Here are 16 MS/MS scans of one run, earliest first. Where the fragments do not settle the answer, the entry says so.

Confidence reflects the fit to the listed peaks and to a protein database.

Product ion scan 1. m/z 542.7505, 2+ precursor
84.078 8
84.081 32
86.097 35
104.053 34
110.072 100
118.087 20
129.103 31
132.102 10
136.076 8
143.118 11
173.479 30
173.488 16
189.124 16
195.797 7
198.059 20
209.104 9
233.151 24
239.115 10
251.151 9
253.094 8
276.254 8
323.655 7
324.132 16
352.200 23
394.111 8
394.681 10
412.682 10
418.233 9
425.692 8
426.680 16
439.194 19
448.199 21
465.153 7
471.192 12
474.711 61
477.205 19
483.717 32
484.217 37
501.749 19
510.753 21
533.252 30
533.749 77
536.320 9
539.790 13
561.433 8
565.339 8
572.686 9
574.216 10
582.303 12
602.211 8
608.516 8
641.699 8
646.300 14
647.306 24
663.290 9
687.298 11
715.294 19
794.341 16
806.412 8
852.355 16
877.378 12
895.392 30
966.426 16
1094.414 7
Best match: M[Oxidation]MDHALHTI (prob. 0.50); MM[Oxidation]DHALHTI (prob. 0.40)
Labelled peaks (first sequence):
86.10,Imm-L/I
104.05,Imm-M
110.07,Imm-H
132.10,y1
233.15,y2
324.13,int DHA
352.20,y3-18
394.11,b3
426.68,b7(2+)
477.21,b8(2+)
510.75,prec-64(2+)
533.75,prec-18(2+)
536.32,y5-18
574.22,a5
602.21,b5
687.30,a6
715.29,b6
806.41,y7
852.36,b7

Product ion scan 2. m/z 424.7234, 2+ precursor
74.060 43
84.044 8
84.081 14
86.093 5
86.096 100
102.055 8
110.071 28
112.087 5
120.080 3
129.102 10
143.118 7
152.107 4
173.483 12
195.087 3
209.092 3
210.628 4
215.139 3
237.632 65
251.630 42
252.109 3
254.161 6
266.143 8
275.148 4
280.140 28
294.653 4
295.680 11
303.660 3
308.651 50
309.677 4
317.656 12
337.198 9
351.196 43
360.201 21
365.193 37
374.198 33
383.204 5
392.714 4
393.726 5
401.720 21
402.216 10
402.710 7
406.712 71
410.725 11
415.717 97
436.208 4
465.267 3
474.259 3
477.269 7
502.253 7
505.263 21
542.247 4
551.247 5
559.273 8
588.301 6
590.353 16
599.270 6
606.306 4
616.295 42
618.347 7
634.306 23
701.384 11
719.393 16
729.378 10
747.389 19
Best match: no reliable match

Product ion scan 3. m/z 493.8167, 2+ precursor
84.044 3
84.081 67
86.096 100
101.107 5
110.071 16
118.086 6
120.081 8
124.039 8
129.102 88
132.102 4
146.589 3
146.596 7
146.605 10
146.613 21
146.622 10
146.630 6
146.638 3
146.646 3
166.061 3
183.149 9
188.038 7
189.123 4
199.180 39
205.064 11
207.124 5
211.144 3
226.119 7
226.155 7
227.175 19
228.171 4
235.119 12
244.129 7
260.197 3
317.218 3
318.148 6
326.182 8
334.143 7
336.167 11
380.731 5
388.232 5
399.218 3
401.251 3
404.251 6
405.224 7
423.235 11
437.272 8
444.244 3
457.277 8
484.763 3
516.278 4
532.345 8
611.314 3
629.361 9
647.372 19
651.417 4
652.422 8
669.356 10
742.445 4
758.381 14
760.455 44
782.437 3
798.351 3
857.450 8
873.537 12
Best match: ILIDKSGKL (prob. 0.99)
Calculated mass: 985.6172 Da
Precursor error: +1.7 ppm
Order taken from the database: none
Labelled peaks:
84.08,Imm-K-17
86.10,Imm-L/I
101.11,Imm-K
132.10,y1
199.18,a2
227.18,b2
260.20,y2
317.22,y3
380.73,y7(2+)
401.25,int KSGK
404.25,y4
437.27,y8(2+)
444.24,int IDKS
532.35,y5
629.36,y6-18
647.37,y6
742.45,y7-18
760.46,y7
873.54,y8
Another precursor seems to contribute: KVFSTPHGL, charge 2, m/z 493.28; its peaks: y2 189.12, b2 228.17, y3 326.18, y4 423.24, y6 611.31, y7 758.38, y8 857.45

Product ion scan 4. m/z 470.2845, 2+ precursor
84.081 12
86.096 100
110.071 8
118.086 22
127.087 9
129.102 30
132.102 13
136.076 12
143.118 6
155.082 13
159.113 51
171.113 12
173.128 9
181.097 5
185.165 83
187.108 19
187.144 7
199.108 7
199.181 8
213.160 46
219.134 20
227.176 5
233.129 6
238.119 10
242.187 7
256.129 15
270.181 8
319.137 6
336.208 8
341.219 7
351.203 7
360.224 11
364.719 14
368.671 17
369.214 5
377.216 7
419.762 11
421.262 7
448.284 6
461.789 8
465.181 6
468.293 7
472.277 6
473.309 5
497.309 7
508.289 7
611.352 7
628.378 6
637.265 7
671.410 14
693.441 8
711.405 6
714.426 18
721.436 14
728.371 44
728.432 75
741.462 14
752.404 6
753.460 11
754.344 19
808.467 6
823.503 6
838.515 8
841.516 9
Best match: TPLRPGVSI (prob. 0.95)
Calculated mass: 938.5549 Da
Precursor error: -0.5 ppm
Order taken from the database: P5-V7
Labelled peaks:
86.10,Imm-L/I
132.10,y1
171.11,a2
181.10,b2-18
199.11,b2
219.13,y2
419.76,y8(2+)
468.29,b4
472.28,y5
611.35,y6-17
628.38,y6
693.44,a7
721.44,b7
741.46,y7
808.47,b8
838.52,y8
Another precursor seems to contribute: VLGPTLKNV, charge 2, m/z 470.80; its peaks: y1 118.09, b2 213.16, b3 270.18, y3 360.22, y4 473.31, y6 671.41, y7 728.43, b8 823.50, y8 841.52

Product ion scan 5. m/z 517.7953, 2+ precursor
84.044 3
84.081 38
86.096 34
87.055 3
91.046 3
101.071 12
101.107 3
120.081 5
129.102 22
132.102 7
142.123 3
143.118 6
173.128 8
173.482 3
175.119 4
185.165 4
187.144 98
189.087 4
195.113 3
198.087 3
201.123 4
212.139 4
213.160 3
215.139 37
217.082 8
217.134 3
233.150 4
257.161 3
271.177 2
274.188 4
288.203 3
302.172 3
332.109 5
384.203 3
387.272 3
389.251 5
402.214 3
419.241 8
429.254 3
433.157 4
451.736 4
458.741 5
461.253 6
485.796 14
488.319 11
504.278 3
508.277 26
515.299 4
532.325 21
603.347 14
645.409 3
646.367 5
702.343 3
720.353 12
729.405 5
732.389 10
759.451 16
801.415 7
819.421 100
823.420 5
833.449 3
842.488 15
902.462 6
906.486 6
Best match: KM[Oxidation]NIPFRI (prob. 0.99)
Calculated mass: 1033.5743 Da
Precursor error: +1.7 ppm
Order taken from the database: P5-F6
Labelled peaks:
84.08,Imm-K-17
86.10,Imm-L/I
87.06,Imm-N
101.11,a1
120.08,Imm-F
132.10,y1
212.14,b2-64
271.18,y2-17
288.20,y2
485.80,prec-64(2+)
515.30,y4-17
532.33,y4
645.41,y5
759.45,y6
842.49,y7-64
906.49,y7
Another precursor seems to contribute: TLSEDTIRV, charge 2, m/z 517.28; its peaks: b2 215.14, y2 274.19, b3 302.17, y3 387.27, y4 488.32, y5 603.35, y6 732.39, y7 819.42

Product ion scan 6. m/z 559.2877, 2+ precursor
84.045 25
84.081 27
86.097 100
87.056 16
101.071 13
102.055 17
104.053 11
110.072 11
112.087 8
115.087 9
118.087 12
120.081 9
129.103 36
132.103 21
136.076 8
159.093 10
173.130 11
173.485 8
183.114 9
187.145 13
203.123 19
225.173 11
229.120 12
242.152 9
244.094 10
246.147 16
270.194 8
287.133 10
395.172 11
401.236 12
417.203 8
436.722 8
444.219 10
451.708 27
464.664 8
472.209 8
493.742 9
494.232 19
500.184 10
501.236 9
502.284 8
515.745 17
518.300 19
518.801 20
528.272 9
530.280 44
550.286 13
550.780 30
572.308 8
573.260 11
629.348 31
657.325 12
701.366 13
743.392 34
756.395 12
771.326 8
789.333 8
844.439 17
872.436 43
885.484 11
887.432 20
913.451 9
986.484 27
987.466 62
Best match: RLMEVNENI (prob. 0.95)
Calculated mass: 1116.5597 Da
Precursor error: +1.0 ppm
Order taken from the database: R1-L2
Labelled peaks:
84.05,Imm-E-18
86.10,Imm-L/I
87.06,Imm-N
102.06,Imm-E
104.05,Imm-M
112.09,Imm-R-17
132.10,y1
229.12,y2-17
246.15,y2
270.19,b2
401.24,b3
436.72,b7(2+)
472.21,y4-17
493.74,b8(2+)
502.28,a4
530.28,b4
550.29,prec-18(2+)
550.78,prec-17(2+)
629.35,b5
743.39,b6
844.44,a7
872.44,b7
986.48,b8

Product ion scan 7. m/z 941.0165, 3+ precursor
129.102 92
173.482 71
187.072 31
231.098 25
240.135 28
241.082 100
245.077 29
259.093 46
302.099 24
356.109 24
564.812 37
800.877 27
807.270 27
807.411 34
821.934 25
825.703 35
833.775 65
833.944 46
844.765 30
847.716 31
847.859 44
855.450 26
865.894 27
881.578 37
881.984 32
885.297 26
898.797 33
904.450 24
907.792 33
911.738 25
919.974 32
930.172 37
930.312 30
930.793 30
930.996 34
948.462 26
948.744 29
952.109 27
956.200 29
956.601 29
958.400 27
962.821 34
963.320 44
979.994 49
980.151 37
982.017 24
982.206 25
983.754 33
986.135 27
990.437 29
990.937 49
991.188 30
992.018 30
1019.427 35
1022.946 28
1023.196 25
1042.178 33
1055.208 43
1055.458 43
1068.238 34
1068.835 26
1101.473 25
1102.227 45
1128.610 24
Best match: not identified

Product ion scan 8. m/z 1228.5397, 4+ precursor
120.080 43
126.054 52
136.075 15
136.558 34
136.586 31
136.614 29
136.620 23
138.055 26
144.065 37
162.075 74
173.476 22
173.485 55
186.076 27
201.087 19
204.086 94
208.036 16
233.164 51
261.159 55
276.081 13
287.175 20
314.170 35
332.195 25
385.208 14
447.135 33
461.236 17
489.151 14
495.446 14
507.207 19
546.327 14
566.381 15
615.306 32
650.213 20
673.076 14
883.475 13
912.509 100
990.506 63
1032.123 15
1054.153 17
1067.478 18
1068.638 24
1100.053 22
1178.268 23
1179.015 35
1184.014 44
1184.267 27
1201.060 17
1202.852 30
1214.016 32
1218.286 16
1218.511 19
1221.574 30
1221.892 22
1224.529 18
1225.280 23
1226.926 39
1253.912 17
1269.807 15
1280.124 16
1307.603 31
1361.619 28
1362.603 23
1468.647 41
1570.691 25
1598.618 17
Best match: none found

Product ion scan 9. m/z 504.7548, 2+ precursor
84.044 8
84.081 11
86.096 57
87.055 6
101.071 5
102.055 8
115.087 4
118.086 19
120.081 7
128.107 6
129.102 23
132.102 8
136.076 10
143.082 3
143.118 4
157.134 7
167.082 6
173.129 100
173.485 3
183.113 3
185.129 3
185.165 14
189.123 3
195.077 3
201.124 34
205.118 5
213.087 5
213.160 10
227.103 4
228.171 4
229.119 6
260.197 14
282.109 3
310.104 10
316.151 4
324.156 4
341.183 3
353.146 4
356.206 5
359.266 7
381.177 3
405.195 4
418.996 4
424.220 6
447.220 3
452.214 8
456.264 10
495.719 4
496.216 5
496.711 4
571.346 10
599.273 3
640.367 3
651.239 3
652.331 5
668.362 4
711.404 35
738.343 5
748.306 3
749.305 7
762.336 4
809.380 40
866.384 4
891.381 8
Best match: TVDFVNQSV (prob. 0.80)
Labelled peaks:
84.04,Imm-Q-17
87.06,Imm-N
101.07,Imm-Q
118.09,y1
120.08,Imm-F
173.13,a2
183.11,b2-18
201.12,b2
205.12,y2
316.15,b3
447.22,y4

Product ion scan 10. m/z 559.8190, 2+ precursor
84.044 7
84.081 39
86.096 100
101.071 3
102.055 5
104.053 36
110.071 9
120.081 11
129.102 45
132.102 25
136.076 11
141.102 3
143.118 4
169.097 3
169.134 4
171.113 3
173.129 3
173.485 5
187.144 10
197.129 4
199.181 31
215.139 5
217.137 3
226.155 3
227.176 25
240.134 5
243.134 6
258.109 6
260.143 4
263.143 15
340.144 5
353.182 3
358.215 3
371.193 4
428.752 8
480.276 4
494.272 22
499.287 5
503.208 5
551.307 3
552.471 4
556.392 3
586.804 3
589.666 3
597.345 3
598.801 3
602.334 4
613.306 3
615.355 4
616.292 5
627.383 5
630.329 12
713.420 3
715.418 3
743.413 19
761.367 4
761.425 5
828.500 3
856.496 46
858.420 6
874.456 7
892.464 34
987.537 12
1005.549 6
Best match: no reliable match

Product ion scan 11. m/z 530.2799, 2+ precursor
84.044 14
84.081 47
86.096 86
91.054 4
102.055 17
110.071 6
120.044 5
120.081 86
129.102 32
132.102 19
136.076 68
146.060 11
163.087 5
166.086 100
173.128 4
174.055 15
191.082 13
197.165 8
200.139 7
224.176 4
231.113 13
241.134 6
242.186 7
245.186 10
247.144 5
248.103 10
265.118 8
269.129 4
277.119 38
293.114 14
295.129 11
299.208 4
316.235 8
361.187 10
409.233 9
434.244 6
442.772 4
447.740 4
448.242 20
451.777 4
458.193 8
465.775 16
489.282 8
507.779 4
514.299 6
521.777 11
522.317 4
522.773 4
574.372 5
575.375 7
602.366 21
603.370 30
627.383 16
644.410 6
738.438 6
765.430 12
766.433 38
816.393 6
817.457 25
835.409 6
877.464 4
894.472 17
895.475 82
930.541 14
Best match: KPFTKYEF (prob. 0.30)
Labelled peaks:
84.04,Imm-E-18
84.08,Imm-K-17
102.06,Imm-E
120.08,Imm-F
136.08,Imm-Y
166.09,y1
277.12,y2-18
295.13,y2
447.74,b7(2+)
458.19,y3
574.37,a5
602.37,b5
765.43,b6
816.39,y6-18
894.47,b7

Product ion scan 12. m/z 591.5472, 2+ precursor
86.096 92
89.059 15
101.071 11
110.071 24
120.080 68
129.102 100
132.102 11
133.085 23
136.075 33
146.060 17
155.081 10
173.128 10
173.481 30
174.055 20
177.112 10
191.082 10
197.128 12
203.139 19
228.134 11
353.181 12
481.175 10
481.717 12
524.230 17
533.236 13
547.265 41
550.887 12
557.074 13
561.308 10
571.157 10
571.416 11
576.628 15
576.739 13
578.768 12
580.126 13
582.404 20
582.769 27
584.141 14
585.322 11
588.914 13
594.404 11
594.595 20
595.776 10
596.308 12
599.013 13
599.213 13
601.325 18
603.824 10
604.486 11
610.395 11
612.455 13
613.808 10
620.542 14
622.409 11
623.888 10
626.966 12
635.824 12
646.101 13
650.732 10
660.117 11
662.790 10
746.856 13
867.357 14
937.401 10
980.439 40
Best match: unknown

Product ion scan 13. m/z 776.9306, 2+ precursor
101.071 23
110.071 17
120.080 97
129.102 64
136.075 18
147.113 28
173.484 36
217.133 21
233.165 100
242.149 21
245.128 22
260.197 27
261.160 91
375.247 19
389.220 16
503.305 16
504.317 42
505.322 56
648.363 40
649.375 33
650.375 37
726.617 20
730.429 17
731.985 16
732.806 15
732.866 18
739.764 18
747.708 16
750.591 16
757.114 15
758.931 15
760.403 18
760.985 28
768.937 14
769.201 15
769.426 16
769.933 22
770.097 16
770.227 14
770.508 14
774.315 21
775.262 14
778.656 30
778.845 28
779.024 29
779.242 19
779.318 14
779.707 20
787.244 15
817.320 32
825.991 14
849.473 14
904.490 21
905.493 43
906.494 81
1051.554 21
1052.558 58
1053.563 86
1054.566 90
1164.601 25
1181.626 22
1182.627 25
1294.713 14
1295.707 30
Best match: unidentified

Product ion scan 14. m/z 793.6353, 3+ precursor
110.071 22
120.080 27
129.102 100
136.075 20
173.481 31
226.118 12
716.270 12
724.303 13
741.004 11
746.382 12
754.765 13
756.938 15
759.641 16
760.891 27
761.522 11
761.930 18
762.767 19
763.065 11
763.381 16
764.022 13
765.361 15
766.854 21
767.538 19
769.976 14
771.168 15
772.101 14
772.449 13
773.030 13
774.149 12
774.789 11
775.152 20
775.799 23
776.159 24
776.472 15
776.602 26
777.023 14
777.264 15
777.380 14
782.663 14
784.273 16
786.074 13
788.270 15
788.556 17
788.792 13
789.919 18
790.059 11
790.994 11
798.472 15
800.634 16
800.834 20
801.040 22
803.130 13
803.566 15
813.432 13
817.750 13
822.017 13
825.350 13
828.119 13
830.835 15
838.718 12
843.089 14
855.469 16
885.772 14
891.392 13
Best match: none found

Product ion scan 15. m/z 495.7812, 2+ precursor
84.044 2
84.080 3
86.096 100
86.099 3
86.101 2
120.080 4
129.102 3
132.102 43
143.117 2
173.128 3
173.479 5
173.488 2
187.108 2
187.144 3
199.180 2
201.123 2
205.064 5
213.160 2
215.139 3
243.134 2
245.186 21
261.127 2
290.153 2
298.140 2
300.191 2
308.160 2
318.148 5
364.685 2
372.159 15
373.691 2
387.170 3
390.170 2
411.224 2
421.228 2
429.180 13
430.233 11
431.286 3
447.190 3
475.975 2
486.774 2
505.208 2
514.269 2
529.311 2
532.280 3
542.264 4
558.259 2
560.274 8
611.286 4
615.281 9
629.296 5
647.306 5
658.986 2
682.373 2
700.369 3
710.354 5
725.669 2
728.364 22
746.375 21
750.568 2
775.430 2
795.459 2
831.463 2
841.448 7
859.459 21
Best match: ELM[Oxidation]GLSVLL (prob. 0.98)
Calculated mass: 989.5467 Da
Precursor error: +1.1 ppm
Order taken from the database: E1-L2
Labelled peaks:
84.04,Imm-E-18
86.10,Imm-L/I
132.10,y1
173.13,int LS-28
187.11,int SV
201.12,int LS
205.06,int M[Oxidation]G
213.16,int VL
215.14,a2
243.13,b2
245.19,y2
261.13,int LM[Oxidation]
300.19,int LSV
318.15,int LM[Oxidation]G
372.16,b3-18
390.17,b3
429.18,b4-18
431.29,y4
447.19,b4
486.77,prec-18(2+)
532.28,a5
542.26,b5-18
560.27,b5
629.30,b6-18
647.31,b6
682.37,b7-64
728.36,b7-18
746.38,b7
795.46,b8-64
831.46,a8
841.45,b8-18
859.46,b8

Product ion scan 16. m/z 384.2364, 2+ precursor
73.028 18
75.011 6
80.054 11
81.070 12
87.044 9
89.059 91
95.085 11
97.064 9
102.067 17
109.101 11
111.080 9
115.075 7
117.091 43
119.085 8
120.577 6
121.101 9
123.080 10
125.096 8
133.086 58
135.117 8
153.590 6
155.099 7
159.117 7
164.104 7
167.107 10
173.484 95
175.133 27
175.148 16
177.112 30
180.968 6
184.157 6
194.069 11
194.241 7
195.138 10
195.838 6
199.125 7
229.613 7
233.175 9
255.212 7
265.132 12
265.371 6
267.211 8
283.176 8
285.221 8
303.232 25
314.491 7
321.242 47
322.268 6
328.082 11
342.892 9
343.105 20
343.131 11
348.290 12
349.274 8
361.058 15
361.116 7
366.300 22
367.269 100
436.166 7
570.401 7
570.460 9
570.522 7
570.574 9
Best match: no confident match

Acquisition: The biological material was derived from Homo sapiens. The study characterises the HLA class I immunopeptidome of an Ewing sarcoma cell line expressing HLA-A*02:01 to find presented epitopes of the tumour-associated antigen LOXHD1. Cells were analysed before and after interferon gamma exposure, and the eluted peptides were fractionated into pools before LC-MS. Conditions of this sample: run type: fraction series; strain: SK-N-MC expressing HLA-A*02:01; material: cells; health: Ewing sarcoma; treatment: interferon gamma; dose: 100 IU/mL; time: 24 h; extract: HLA class I peptides (bb7.2 immunoprecipitation); fraction: 7. There was no protease digestion in this experiment. Spectra were recorded on Orbitrap Fusion using HCD fragmentation.